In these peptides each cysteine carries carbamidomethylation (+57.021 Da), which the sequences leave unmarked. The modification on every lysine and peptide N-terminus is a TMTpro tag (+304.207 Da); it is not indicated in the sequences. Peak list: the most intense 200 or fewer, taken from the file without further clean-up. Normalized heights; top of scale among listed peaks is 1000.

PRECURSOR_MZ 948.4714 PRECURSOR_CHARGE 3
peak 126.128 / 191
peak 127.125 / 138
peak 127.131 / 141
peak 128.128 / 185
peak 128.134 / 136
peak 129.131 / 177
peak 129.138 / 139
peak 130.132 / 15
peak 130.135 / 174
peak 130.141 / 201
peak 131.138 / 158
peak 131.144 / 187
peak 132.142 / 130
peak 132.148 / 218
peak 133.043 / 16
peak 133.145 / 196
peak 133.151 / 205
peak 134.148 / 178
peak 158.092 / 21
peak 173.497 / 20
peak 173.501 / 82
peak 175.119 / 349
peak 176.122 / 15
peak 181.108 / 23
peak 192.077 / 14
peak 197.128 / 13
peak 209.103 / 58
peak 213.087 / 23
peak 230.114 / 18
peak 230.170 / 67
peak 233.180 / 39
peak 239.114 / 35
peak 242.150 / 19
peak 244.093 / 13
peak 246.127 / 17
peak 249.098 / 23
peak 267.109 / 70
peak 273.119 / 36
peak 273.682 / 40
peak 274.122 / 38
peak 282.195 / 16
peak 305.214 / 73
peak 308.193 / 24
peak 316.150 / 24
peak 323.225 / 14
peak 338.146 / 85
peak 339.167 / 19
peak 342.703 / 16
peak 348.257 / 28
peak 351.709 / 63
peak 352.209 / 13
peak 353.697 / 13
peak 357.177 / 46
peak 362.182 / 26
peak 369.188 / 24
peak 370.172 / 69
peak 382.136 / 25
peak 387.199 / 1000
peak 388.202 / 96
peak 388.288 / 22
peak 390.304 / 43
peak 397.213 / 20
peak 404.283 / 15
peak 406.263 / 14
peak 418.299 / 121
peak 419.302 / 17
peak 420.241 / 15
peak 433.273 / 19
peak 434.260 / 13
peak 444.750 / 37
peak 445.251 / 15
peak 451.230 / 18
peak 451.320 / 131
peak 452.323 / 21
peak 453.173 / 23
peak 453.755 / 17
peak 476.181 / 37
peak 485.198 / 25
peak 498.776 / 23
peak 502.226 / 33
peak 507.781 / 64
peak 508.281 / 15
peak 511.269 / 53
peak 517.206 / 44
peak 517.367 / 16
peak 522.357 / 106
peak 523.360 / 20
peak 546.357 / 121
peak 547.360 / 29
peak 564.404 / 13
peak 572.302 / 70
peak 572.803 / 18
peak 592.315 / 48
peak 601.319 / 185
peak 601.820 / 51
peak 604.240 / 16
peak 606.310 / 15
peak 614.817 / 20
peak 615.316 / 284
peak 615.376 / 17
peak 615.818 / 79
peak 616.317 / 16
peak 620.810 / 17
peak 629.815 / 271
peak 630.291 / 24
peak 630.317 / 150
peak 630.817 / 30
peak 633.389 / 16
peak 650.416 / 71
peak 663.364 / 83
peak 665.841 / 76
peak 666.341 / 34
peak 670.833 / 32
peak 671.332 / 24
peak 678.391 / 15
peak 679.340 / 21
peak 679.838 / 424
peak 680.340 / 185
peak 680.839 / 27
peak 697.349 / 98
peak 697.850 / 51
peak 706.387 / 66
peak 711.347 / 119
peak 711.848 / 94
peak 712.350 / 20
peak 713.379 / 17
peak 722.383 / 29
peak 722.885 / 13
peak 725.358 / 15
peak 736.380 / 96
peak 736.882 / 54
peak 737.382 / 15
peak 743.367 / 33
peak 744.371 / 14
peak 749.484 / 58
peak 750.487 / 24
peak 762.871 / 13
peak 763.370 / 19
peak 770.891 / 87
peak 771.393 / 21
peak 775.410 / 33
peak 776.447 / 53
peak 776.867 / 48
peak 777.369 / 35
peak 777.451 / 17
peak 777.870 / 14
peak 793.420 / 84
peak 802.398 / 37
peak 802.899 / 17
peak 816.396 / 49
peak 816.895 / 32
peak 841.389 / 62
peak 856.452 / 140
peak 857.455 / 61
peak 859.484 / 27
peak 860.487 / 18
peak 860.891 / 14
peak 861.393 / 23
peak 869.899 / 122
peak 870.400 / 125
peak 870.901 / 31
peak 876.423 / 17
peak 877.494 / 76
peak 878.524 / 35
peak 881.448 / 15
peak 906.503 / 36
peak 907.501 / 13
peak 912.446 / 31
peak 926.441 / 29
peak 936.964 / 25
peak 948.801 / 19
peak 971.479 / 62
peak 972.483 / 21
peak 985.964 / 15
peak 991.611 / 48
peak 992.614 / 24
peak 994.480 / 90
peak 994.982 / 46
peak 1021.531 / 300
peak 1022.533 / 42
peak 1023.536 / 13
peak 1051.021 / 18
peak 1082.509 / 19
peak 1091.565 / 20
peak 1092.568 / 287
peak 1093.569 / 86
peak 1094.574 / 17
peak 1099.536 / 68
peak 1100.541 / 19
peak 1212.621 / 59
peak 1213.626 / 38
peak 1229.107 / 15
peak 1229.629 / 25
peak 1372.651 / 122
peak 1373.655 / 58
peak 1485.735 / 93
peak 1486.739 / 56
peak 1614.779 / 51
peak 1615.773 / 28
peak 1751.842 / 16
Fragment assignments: y3 (387.199) | b9++ (679.838) | y1 (175.119) | b6 (1021.531) | b7 (1092.568) | reporter ion (132.148) | reporter ion (133.151) | reporter ion (130.141) | reporter ion (133.145) | reporter ion (126.128) | reporter ion (131.144) | b9++ 13C (680.340) | reporter ion (128.128) | reporter ion (134.148) | reporter ion (129.131) | reporter ion (130.135) | reporter ion (131.138) | reporter ion (127.131) | y7 (856.452) | reporter ion (129.138) | reporter ion (127.125) | reporter ion (128.134) | reporter ion (132.142) | y11 (1372.651) | b1 (418.299) | b2 (546.357) | b10++ (736.380) | y3 13C (388.202) | y12 (1485.735) | b14++ (994.480) | b7 13C (1093.569) | AHE internal (338.146) | b4 (793.420) | cleaved tag (305.214) | HE internal (267.109) | y3-NH3 (370.172) | y9 (1099.536) | b3 (706.387) | y8 (971.479) | y7 13C (857.455) | y10 (1212.621) | AH internal (209.103) | y11 13C (1373.655) | y12 13C (1486.739) | b10++ 13C (736.882) | y13 (1614.779) | b11++ (816.396) | b14++ 13C (994.982) | LQD internal (357.177) | CLQD internal (517.206) | a1 (390.304) | b6 13C (1022.533) | IC internal (274.122) | y10 13C (1213.626) | CSLD internal (476.181) | b5 (906.503) | y2-NH3 (273.119) | HE-CO internal (239.114) | y4 (502.226) | b4-H2O (775.410) | y6 (743.367) | b11++ 13C (816.895) | b9-H2O++ (670.833) | b2 13C (547.360) | y13 13C (1615.773) | b9++ 13C2 (680.839) | b8 (1229.629) | b13++ (936.964) | y4-NH3 (485.198) | b9-H2O++ 13C (671.332) | SLD internal (316.150) | y3-H2O (369.188) | DP internal (213.087) | HE-H2O internal (249.098) | DAHE internal (453.173) | AH-CO internal (181.108) | y1-NH3 (158.092) | y8 13C (972.483) | y9-NH3 (1082.509) | y9 13C (1100.541) | LQ internal (242.150) | AHEI internal (451.230) | b15++ (1051.021) | y14++ (876.423) | IC-CO internal (246.127) | b1 13C (419.302) | b7 13C2 (1094.574) | y14 (1751.842) | imm C(cam) (133.043) | a3 (678.391) | y6-H2O (725.358) | b8-H2O++ (606.310) | b10++ 13C2 (737.382) | y1 13C (176.122) | b18++ (1229.107) | reporter ion (130.132) | b14-NH3++ (985.964) | y6 13C (744.371) | b5 13C (907.501) | QD internal (244.093) | b6 13C2 (1023.536)
Hits: {"LQCSLDAHEICLQDIQLDPDR": "99%"}
Modifications: only the fixed ones
Precursor mass error: +0.3 ppm
Share of listed intensity explained: 66%
Taxon: Rattus norvegicus
Order taken from the database: Q16-L17, P19-D20
Probable second peptide in the scan: GATELTHEDYMEGILEVQAK, 3+, precursor 948.17. Ions: b2 (433.273) | y1 (451.320) | y2 (522.357) | y3 (650.416) | b4 (663.364) | y4 (749.484) | b5 (776.447) | b6 (877.494) | y5 (878.524) | y6 (991.611)

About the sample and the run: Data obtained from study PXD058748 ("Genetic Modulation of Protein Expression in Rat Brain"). The biological material was derived from Rattus norvegicus. Experimental condition: material: whole brain. Protein cleavage by trypsin. Precursors were fragmented using HCD; instrument: Orbitrap Fusion.